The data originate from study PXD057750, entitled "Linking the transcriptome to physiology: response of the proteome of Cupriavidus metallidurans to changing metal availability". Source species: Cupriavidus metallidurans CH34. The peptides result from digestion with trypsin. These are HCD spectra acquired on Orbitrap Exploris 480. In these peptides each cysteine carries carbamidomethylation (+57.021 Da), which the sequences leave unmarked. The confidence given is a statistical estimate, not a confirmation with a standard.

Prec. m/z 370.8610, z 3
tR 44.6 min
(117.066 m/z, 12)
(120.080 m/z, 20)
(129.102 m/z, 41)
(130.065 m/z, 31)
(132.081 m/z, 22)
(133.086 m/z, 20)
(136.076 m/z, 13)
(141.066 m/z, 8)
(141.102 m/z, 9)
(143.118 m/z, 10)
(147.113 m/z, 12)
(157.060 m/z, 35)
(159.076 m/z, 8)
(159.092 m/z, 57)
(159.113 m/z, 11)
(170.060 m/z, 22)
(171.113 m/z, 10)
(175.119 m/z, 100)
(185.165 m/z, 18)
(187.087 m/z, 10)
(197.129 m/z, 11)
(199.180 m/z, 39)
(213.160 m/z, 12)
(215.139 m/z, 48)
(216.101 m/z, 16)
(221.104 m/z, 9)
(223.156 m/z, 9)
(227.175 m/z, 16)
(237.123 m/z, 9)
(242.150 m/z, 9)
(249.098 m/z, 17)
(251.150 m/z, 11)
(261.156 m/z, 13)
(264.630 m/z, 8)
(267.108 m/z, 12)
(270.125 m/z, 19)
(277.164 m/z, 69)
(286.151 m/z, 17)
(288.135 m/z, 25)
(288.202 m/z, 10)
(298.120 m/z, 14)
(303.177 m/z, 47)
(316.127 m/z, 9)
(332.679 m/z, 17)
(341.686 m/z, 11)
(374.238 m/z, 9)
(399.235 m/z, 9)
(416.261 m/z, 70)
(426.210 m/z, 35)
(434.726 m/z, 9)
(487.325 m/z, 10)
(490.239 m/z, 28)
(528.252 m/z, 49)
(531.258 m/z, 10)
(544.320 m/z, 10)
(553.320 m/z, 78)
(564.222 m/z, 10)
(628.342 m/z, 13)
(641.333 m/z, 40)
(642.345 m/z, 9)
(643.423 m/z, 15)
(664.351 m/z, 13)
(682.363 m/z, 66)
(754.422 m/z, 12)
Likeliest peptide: LEWEHIQR
Confidence in the match: 0.99
Runners-up: none in contention
Calculated monoisotopic mass: 1109.5618 Da
Cleavages seen: 6 of 7
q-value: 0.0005
Taxon: Cupriavidus metallidurans
Order not fixed by the main ion series: L1-E2
Interpreted peaks: y1 175.12, y4 553.32, y3 416.26, y4 2+ 277.16, y5 682.36, imm. W 159.09, a2 215.14, y2 303.18, y6-NH3 2+ 426.21, y7-H2O 2+ 490.24, internal-EW-CO 288.14, y2-NH3 286.15, y5-H2O 2+ 332.68, internal-EH-H2O 249.10, internal-EW-H2O 298.12, y5-H2O 664.35, internal-EH 267.11, y5 2+ 341.69, internal-HI 251.15, internal-IQ 242.15, internal-HI-CO 223.16, y3-NH3 399.24, y6 2+ 434.73, internal-EW 316.13